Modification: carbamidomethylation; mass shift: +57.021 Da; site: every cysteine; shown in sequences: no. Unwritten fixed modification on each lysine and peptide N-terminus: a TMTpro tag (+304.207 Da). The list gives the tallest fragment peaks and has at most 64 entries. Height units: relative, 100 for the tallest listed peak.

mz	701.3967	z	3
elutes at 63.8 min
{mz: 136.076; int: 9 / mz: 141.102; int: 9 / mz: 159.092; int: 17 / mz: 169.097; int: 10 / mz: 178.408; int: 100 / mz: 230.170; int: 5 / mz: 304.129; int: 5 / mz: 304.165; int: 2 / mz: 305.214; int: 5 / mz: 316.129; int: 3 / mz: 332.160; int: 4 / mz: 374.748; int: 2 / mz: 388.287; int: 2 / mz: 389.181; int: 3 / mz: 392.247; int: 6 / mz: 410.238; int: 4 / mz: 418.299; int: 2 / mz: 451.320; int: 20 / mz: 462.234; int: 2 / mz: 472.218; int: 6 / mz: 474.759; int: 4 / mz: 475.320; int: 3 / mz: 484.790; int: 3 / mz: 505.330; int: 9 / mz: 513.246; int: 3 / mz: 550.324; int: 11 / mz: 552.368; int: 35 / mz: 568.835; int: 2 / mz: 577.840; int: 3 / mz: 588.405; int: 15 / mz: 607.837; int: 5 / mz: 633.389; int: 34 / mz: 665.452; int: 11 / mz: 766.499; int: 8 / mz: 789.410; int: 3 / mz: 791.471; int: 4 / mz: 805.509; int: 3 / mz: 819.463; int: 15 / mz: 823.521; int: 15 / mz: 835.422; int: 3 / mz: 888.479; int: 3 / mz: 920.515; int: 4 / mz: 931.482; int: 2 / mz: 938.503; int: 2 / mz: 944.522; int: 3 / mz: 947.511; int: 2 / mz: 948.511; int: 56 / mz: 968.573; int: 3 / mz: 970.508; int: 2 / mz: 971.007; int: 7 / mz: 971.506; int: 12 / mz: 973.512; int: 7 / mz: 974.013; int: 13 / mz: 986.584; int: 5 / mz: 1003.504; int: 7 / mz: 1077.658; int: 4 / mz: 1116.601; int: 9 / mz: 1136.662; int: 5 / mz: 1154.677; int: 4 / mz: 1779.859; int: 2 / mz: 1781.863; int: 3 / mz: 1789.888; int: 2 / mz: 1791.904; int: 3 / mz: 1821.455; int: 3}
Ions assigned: 451.320: y1+ +K, 552.368: y2+ +T, 665.452: y3+ +L, 766.499: y4+ +T, 823.521: y5+ +G, 986.584: y6+ +Y, 1154.677: y8+ +PA, 577.840: y8++, 392.247: b1+ +S, 505.330: b2+ +L, 633.389: b3+ +Q, 819.463: b4+ +W, 948.511: b5+ +E, 1116.601: b7+ +PA, 374.748: y4-H2O++, 805.509: y5-H2O+, 968.573: y6-H2O+, 484.790: y6-H2O++, 1136.662: y8-H2O+, 568.835: y8-H2O++, 931.482: b5-NH3+, 791.471: a4+, 920.515: a5+, 141.102: int PA-CO, 169.097: int PA, 316.129: int WE, 332.160: int PAY, 389.181: int PAYG, 136.076: immonium Y, 159.092: immonium W, 305.214: whole tag
Shortlist:
  SLQWEPAYGTLTK, near certain
Molecular formula: C85[13C]14H154N18[15N]4O27
Cleavages seen: 11 of 12
Observed mass: 2101.168 Da
Termini: one end was not made by the enzyme
Stretches of unproven order: P6-A7

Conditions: The sample was obtained from Homo sapiens. Conditions of this sample: strain: HCT116; material: cell lysate; extract: soluble fraction after 48-58 °C heat gradient; multiplexed treatments: water control, O-acetyl-ADP-ribose, ADP-ribose, nicotinamide, NAD, AMP (1 mM each). Protease used: trypsin. Instrument: Orbitrap Fusion Lumos; fragmentation: HCD.